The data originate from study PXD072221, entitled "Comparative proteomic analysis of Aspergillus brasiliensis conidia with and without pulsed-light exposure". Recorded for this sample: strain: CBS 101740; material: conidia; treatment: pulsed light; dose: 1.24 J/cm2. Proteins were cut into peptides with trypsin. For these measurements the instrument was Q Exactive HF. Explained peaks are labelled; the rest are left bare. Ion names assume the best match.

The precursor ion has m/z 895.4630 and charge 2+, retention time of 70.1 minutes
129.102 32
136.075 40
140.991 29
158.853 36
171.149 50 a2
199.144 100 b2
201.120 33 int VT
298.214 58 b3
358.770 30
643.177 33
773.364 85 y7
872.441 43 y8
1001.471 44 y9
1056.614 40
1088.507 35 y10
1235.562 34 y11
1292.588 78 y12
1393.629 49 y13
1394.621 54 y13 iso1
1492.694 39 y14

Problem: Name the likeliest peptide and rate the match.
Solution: VVVVTGFSEVGPWGNSR (99%)

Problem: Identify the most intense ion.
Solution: mz=199.144; ion=b2; description=the first 2 residues (VV), charge 1+

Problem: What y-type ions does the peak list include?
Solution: y7, y8, y9, y10, y11, y12, y13 and y14.